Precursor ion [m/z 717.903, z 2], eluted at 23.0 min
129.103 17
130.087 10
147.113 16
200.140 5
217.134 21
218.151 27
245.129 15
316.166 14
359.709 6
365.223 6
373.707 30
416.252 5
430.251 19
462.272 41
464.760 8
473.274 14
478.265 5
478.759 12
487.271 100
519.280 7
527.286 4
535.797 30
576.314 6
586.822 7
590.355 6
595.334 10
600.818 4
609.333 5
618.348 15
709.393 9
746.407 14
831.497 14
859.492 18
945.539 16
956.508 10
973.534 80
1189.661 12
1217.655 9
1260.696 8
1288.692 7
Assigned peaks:
m/z 147.113: y1
m/z 218.151: y2
m/z 365.223: y3
m/z 462.272: y4
m/z 576.314: y5
m/z 519.280: b4
m/z 618.348: b5
m/z 746.407: b6
m/z 373.707: b6^2
m/z 859.492: b7
m/z 430.251: b7^2
m/z 973.534: b8
m/z 487.271: b8^2
m/z 535.797: b9^2
m/z 1217.655: b10
m/z 609.333: b10^2
m/z 1288.692: b11
m/z 129.103: y1-18
m/z 130.087: y1-17
m/z 200.140: y2-18
m/z 956.508: b8-17
m/z 478.265: b8-18^2
m/z 478.759: b8-17^2
m/z 600.818: b10-17^2
m/z 590.355: a5
m/z 831.497: a7
m/z 945.539: a8
m/z 1189.661: a10
m/z 1260.696: a11
m/z 709.393: precursor-17^2
m/z 217.134: int. PF-28
m/z 245.129: int. PF
m/z 316.166: int. PFA
Peptide call: RPQHVQLNPFAK
Match confidence: 99%
Modifications: none
Chemical formula: C65H103N21O16
Theoretical neutral mass: 1433.7892 Da
Matched intensity: 92%
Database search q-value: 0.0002
Observed mass: 1433.791 Da

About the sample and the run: The sample comes from Triticum aestivum. Sample conditions: material: protoplasts; genotype: transient expression of TaSGT1-GFP; treatment: bait TaSGT1-GFP; time: 16 h after transfection; extract: immunoprecipitation eluate. Protein digestion was performed with trypsin. These are HCD spectra.